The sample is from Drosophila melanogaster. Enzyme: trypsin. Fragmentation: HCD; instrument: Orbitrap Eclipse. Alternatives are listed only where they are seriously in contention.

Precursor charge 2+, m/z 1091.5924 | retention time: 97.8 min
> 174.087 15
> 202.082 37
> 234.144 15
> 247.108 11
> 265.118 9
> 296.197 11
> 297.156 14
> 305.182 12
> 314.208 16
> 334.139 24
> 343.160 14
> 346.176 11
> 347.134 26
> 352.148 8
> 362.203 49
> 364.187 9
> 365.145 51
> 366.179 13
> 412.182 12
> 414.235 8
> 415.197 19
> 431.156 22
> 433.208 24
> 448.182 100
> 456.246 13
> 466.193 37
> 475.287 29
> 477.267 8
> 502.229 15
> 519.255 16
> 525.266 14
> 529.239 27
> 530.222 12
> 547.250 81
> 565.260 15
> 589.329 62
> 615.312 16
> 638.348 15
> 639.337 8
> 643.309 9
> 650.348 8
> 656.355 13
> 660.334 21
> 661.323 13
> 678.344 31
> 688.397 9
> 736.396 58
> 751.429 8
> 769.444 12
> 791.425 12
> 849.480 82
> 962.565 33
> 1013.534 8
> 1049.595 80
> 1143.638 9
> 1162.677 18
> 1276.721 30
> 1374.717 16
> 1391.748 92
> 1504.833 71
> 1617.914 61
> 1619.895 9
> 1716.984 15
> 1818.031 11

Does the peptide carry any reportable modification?
None to report.

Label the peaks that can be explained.
234.144 = y2, 305.182 = y3, 362.203 = y4, 475.287 = y5, 589.329 = y6, 736.396 = y7, 849.480 = y8, 962.565 = y9, 1049.595 = y10, 1162.677 = y11, 1276.721 = y12, 1391.748 = y13, 1504.833 = y14, 1617.914 = y15, 1716.984 = y16, 1818.031 = y17, 202.082 = b2, 365.145 = b3, 466.193 = b4, 565.260 = b5, 678.344 = b6, 791.425 = b7, 1374.717 = y13-NH3, 347.134 = b3-H2O, 448.182 = b4-H2O, 547.250 = b5-H2O, 660.334 = b6-H2O, 661.323 = b6-NH3, 174.087 = a2, 650.348 = a6, 247.108 = internal YT-H2O, 265.118 = internal YT, 296.197 = internal TVL-H2O, 314.208 = internal TVL, 334.139 = internal SYT-H2O, 343.160 = internal IDN, 346.176 = internal YTV-H2O, 352.148 = internal SYT, 364.187 = internal YTV, 456.246 = internal LIDN, 477.267 = internal YTVL

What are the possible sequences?
NSYTVLIDNLSILFNLGASK
Match probability: 99%

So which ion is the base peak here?
The signal at m/z 448.182 corresponds to b4-H2O, namely the first 4 residues (NSYT), charge 1+ after loss of water.